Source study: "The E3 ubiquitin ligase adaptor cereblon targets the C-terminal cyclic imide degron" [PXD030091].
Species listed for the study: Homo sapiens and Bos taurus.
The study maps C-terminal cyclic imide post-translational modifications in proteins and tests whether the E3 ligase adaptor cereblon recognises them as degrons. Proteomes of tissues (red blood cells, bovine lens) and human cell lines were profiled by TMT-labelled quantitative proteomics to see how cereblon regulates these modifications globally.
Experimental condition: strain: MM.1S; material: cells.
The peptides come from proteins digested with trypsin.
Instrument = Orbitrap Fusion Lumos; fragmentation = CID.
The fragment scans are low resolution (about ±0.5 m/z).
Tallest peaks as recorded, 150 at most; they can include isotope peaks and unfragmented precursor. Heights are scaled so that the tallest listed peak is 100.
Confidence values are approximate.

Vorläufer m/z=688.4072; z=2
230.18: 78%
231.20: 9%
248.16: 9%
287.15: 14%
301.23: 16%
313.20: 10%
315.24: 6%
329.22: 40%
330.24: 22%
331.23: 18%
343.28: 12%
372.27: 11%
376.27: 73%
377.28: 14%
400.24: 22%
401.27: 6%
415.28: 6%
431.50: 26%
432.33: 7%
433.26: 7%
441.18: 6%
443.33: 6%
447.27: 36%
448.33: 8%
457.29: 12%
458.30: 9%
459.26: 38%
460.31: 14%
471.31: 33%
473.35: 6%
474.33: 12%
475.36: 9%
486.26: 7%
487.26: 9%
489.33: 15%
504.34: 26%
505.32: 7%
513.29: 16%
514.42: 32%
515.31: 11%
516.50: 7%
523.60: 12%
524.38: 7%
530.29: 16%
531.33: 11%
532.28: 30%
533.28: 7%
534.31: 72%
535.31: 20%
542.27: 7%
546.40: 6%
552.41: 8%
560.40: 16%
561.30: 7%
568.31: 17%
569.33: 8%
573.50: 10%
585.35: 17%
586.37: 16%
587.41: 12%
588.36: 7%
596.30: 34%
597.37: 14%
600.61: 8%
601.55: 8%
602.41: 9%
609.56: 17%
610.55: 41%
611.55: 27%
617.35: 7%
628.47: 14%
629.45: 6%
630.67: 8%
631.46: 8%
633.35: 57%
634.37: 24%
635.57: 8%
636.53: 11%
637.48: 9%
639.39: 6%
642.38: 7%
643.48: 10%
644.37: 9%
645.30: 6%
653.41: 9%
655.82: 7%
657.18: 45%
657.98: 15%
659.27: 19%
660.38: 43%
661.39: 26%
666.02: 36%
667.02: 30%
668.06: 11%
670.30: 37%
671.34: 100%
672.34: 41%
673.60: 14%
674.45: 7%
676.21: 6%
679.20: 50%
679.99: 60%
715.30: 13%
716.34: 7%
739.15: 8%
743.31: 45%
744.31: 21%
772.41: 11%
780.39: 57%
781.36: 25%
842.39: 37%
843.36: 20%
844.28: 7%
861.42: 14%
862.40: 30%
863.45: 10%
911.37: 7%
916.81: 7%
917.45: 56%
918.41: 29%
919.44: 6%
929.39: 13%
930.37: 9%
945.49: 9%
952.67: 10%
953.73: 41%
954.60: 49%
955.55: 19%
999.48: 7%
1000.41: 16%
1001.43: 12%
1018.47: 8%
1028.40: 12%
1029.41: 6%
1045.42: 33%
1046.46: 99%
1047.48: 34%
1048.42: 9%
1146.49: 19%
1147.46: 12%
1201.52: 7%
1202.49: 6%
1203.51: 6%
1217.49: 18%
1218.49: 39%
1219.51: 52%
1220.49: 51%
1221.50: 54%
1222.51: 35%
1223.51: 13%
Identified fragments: y1 376.27 | y2 447.27 | y3 534.31 | y4 633.35 | y5 780.39 | y6 917.45 | y7 1045.42 | b3 596.30 | b4 743.31 | b5 842.39 | b6 929.39 | b7 1000.41 | b2-H2O 441.18 | b6-H2O 911.37 | a3 568.31 | b2 or y6^2 459.26 | precursor-H2O^2 679.20 | y1 isotope 377.28 | y2 isotope 448.33 | y3 isotope 535.31 | b3 isotope 597.37 | y4 isotope 634.37 | b4 isotope 744.31 | y5 isotope 781.36 | b5 isotope 843.36 | y6 isotope 918.41 | b6 isotope 930.37 | b7 isotope 1001.43
Best hit: [TMT6plex]-TQHFVSAK[TMT6plex] (prob. 0.99)
PTMs: a TMT 6/10/11-plex tag on the N-terminus and a TMT 6/10/11-plex tag on K8 | Monoisotopic mass: 1374.8025 Da | Intensity explained: 28% | Bond coverage: 7 of 7 | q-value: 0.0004 | Species: Homo sapiens | Order taken from the database: none